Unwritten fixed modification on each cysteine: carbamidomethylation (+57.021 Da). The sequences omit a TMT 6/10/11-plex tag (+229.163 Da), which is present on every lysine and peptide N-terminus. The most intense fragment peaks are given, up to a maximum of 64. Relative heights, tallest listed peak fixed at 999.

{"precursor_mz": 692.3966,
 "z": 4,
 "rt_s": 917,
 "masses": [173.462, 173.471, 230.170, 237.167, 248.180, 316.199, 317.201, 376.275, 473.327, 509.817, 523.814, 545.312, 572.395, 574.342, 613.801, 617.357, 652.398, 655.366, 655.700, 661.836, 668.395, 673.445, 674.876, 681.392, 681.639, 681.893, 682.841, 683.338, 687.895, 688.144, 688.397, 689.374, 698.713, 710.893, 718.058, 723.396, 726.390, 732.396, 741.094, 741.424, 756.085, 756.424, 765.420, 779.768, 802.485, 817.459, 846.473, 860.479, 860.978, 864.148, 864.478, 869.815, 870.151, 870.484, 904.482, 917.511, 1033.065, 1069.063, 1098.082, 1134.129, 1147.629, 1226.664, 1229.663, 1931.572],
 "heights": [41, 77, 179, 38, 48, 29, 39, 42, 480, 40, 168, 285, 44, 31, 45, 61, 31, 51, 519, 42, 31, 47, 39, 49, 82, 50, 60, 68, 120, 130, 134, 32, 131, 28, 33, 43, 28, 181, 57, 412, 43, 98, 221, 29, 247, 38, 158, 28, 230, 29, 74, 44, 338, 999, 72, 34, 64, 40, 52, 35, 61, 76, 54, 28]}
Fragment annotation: 376.275 (y1 +K); 473.327 (y2 +P); 237.167 (y2^2+); 572.395 (y3 +V); 673.445 (y4 +T); 802.485 (y5 +E); 917.511 (y6 +D); 860.978 (y11^2+); 741.424 (y14^3+ +GSK); 779.768 (y15^3+ +D); 817.459 (y16^3+ +L); 317.201 (b1 +S); 545.312 (b3 +LD); 523.814 (b6^2+ +GSK); 574.342 (b10^3+); 617.357 (b11^3+ +E); 655.700 (b12^3+ +D); 698.713 (b13^3+ +E); 1098.082 (b14^2+ +T); 732.396 (b14^3+); 1147.629 (b15^2+ +V); 765.420 (b15^3+); 687.895 (parent-H2O^4+); 688.144 (parent-NH3^4+); 230.170 (cleaved tag); 688.397 (parent-NH3^4+ 13C)
Candidate sequences:
* SLDGSKPGYKEDETVPK | near certain, 99%
Mods: only the fixed ones
Precursor mass error: -1.8 ppm
Intensity explained: 55%
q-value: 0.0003
Source protein: Glucose-6-phosphate 1-dehydrogenase (CTHT_0057650, G0SCL4)
Position in protein: 298-314
Order not shown by the fragments: G4-K6, P7-K10

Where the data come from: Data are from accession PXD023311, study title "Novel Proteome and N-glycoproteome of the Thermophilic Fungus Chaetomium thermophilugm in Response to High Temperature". In terms of species, the sample is from Thermochaetoides thermophila. Experimental condition: strain: CGMCC 3.17990; material: mycelium; medium: CCM medium; time: 3 days growth; temperature: 30, 50 and 55 °C mixed in one TMT set; fraction: 17. Enzyme: trypsin. Mass spectrometer: Q Exactive Plus. Fragmentation method: HCD.